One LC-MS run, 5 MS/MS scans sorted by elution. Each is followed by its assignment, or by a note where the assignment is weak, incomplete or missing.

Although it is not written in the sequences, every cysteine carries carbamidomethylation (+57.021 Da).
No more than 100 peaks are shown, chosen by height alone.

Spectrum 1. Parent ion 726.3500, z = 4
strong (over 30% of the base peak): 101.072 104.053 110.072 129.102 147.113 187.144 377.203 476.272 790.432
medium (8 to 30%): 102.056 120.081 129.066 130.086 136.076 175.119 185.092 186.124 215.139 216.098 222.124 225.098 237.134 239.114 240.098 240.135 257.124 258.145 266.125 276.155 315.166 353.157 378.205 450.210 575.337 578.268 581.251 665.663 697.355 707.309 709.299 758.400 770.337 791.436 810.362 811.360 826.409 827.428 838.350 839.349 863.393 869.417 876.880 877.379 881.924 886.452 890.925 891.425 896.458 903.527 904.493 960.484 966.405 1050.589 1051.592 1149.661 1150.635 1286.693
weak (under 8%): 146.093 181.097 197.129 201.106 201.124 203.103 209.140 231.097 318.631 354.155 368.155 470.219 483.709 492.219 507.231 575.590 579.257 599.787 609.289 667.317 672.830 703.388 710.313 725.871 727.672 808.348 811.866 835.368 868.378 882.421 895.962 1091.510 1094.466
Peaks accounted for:
  101.072 Q immonium
  102.056 E immonium
  104.053 M immonium
  110.072 H immonium
  120.081 F immonium
  129.066 int(GA)
  129.102 y1-H2O
  130.086 y1-NH3
  147.113 y1
  185.092 int(PS)
  201.106 a2
  201.124 int(IS)
  203.103 int(TE-CO)
  209.140 int(HV-CO)
  216.098 int(SQ)
  225.098 int(SH)
  231.097 int(TE)
  237.134 int(HV)
  257.124 int(QQ)
  258.145 y2-H2O
  266.125 int(HQ)
  276.155 y2
  315.166 int(SQV)
  353.157 int(SHQ)
  377.203 y3
  378.205 y3 13C
  450.210 int(PSHQ)
  476.272 y4
  483.709 b9^2
  507.231 int(PSHQG)
  575.337 y5
  578.268 int(PSHQGA)
  581.251 b5
  703.388 y6
  709.299 b7
  790.432 y7
  791.436 y7 13C
  808.348 b14^2
  838.350 b8
  839.349 b8 13C
  868.378 b15-NH3^2
  876.880 b15^2
  877.379 b15^2 13C
  895.962 y15-NH3^2
  896.458 y15-NH3^2 13C
  903.527 y8
  904.493 y15^2
  966.405 b9
  1050.589 y9
  1051.592 y9 13C
  1091.510 b19-NH3^2
  1094.466 b10
  1149.661 y10
  1286.693 y11
Best hit: MPSHQGAEQQQQQHHVFISQVVTEK picked at isotope +1 (45%) / MPSHQGAEQQQQ[+0.9840]QHHVFISQVVTEK (15%) / MPSHQGAEQQQQQ[+0.9840]HHVFISQVVTEK (15%) / MPSHQGAEQQQ[+0.9840]QQHHVFISQVVTEK (10%)

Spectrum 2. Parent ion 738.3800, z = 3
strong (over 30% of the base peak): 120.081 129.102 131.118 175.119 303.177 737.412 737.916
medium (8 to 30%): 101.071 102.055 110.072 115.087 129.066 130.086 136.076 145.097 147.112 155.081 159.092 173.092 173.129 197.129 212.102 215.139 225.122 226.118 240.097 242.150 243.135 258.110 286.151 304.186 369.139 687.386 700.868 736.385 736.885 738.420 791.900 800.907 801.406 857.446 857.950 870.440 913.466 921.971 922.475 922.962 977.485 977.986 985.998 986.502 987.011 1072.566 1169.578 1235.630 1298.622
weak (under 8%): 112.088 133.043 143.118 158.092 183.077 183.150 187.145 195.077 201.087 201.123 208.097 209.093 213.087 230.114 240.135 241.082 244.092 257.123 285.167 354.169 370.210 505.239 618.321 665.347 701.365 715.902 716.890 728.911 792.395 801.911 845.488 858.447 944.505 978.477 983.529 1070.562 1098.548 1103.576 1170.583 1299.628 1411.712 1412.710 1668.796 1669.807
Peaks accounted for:
  101.071 Q immonium
  102.055 E immonium
  112.088 R-NH3 immonium
  158.092 y1-NH3
  175.119 y1
  225.122 b2-NH3
  242.150 b2
  257.123 int(AAN)
  285.167 y2-H2O
  286.151 y2-NH3
  303.177 y2
  370.210 b3
  665.347 y11^2
  687.386 y5
  700.868 y12^2
  701.365 y12^2 13C
  736.385 y13^2
  736.885 y13^2 13C
  791.900 y14-H2O^2
  792.395 y14-H2O^2 13C
  800.907 y14^2
  801.406 y14^2 13C
  801.911 y14^2 13C2
  857.446 y15^2
  857.950 y15^2 13C
  858.447 y15^2 13C2
  870.440 y7-NH3
  921.971 y16^2
  922.475 y16^2 13C
  977.485 y17-NH3^2
  977.986 y17-NH3^2 13C
  983.529 y8-NH3
  985.998 y17^2
  986.502 y17^2 13C
  987.011 y17^2 13C2
  1070.562 y9-NH3
Best hit: LQQELEAANQSLAELRDQR picked at isotope +1 (90%)

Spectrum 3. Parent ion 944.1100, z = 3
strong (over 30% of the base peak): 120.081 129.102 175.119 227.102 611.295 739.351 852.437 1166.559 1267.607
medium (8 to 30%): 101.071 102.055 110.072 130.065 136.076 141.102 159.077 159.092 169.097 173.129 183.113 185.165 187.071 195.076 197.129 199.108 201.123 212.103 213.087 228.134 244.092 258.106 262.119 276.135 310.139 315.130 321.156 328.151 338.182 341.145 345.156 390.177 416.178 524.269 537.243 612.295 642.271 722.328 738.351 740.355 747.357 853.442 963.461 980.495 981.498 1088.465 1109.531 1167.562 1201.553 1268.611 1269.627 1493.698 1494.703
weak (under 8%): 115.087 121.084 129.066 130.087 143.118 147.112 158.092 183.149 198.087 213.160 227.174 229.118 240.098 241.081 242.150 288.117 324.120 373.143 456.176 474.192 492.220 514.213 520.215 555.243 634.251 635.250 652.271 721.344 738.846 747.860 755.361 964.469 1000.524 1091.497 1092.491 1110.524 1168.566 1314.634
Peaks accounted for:
  101.071 a2
  102.055 E immonium
  120.081 F immonium
  121.084 F immonium 13C
  129.066 b2
  136.076 Y immonium
  158.092 y1-NH3
  159.077 int(TG)
  159.092 W immonium
  173.129 int(TV-CO)
  175.119 y1
  183.113 int(TV-H2O)
  185.165 int(VI-CO)
  187.071 int(GE)
  199.108 int(PE-CO)
  201.123 int(TV)
  212.103 int(NP)
  213.160 int(VI)
  227.102 int(PE)
  228.134 int(IN)
  242.150 int(QI)
  244.092 int(DQ)
  262.119 int(FN)
  276.135 b3
  288.117 int(ETG)
  310.139 int(PET-H2O)
  315.130 int(GEQ)
  321.156 y2-NH3
  328.151 int(PET)
  338.182 y2
  341.145 int(NPE)
  390.177 b4
  416.178 int(TGEQ)
  514.213 int(PETGE)
  520.215 b5-NH3
  524.269 y3
  537.243 b5
  611.295 y4
  612.295 y4 13C
  635.250 b6-NH3
  642.271 int(PETGEQ)
  652.271 b6
  721.344 y5-H2O
  722.328 y5-NH3
  738.351 y12-H2O^2
  738.846 y12-H2O^2 13C
  739.351 y5
  740.355 y5 13C
  747.357 y12^2
  747.860 y12^2 13C
  852.437 y6
  853.442 y6 13C
  963.461 y7-NH3
  964.469 y7-NH3 13C
  980.495 y7
  981.498 y7 13C
  1109.531 y8
  1166.559 y9
  1167.562 y9 13C
  1168.566 y9 13C2
  1267.607 y10
  1268.611 y10 13C
  1493.698 y12
  1494.703 y12 13C
Best hit: GAFNFDQETVINPETGEQIQSWYR picked at isotope +1 (90%)

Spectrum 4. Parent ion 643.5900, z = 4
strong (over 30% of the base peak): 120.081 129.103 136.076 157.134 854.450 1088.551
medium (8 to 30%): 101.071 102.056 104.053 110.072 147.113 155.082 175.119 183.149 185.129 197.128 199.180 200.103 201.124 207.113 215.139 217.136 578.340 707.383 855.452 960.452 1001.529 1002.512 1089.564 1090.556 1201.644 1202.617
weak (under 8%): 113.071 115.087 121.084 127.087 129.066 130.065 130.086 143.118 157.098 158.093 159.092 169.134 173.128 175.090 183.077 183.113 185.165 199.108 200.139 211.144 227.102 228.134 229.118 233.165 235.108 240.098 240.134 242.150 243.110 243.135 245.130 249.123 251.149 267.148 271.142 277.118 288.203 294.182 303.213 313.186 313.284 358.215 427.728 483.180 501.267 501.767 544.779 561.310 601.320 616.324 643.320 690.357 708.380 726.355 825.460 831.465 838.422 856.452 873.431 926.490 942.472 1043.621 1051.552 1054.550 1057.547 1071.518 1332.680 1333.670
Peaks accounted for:
  101.071 Q immonium
  102.056 E immonium
  104.053 M immonium
  120.081 F immonium
  121.084 F immonium 13C
  129.066 int(AG)
  129.103 y1-H2O
  130.086 y1-NH3
  147.113 y1
  157.134 a2
  173.128 int(LS-CO)
  183.113 int(LS-H2O)
  185.129 b2
  200.103 int(AQ)
  201.124 int(LS)
  207.113 int(SF-CO)
  215.139 int(LE-CO)
  217.136 y3-NH3^2
  235.108 int(SF)
  243.110 int(AGN)
  243.135 int(LE)
  245.130 int(ML)
  249.123 int(FE-CO)
  271.142 int(AQA)
  277.118 int(FE)
  303.213 y2
  313.186 b3
  427.728 y6^2
  501.267 y7^2
  501.767 y7^2 13C
  544.779 y8^2
  561.310 y4-NH3
  578.340 y4
  601.320 y9^2
  690.357 y5-NH3
  707.383 y5
  708.380 y5 13C
  854.450 y6
  855.452 y6 13C
  856.452 y6 13C2
  1001.529 y7
  1054.550 b10
  1071.518 y8-NH3
  1088.551 y8
  1089.564 y8 13C
  1201.644 y9
  1332.680 y10
Best hit: LAQAGNEKLELAMLSFFEQFRK picked at isotope +1 (75%) / LAQAGN[+0.9840]EKLELAMLSFFEQFRK (15%)
Deamidation and a 13C precursor both add about 1 Da.

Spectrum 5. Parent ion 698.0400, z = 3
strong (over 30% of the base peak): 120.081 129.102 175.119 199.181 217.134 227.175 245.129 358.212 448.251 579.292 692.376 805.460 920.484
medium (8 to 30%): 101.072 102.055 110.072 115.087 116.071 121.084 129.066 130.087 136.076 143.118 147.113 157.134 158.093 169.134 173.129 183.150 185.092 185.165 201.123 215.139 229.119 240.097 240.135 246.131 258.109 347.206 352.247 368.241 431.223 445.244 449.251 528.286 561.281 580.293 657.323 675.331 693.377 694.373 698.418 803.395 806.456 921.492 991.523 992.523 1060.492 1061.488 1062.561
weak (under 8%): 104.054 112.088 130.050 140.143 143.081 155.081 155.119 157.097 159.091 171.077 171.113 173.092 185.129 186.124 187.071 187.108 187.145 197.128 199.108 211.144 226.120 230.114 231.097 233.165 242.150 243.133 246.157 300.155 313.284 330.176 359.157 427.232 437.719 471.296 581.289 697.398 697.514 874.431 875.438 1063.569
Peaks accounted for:
  102.055 E immonium
  104.054 M immonium
  112.088 R-NH3 immonium
  115.087 int(AA-CO)
  120.081 F immonium
  121.084 F immonium 13C
  143.081 int(AA)
  155.081 int(TA-H2O)
  158.093 y1-NH3
  173.092 int(TA)
  173.129 int(LS-CO)
  175.119 y1
  183.150 int(LP-CO)
  187.071 int(AD)
  199.181 a2
  201.123 int(LS)
  211.144 int(LP)
  217.134 int(PF-CO)
  227.175 b2
  229.119 int(DI)
  231.097 int(TE)
  245.129 int(PF)
  246.131 int(PF) 13C
  246.157 y2
  258.109 int(AAD)
  300.155 int(ADI)
  330.176 y3-NH3
  347.206 y3
  358.212 int(LPF)
  431.223 y4-NH3
  445.244 int(PFLS)
  448.251 y4
  449.251 y4 13C
  471.296 b4
  561.281 y5-H2O
  579.292 y5
  580.293 y5 13C
  675.331 int(PFLSTE)
  692.376 y6
  693.377 y6 13C
  805.460 y7
  920.484 y8
  921.492 y8 13C
  991.523 y9
  992.523 y9 13C
  1062.561 y10
  1063.569 y10 13C
Best hit: ILPFLSTEQ[+0.9840]AADILMTTAR (80%) / ILPFLSTEQAADILMTTAR picked at isotope +1 (20%)
Deamidation and a 13C precursor both add about 1 Da.

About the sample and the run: Organism(s): Homo sapiens. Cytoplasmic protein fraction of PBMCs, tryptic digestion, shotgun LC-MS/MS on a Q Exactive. Recorded for this sample: material: peripheral blood mononuclear cells; treatment: inflammatory stimulation; extract: cytoplasmic protein fraction; method: Q Exactive, shotgun LC-MS/MS. Digested with trypsin. Peptide fragmentation: HCD.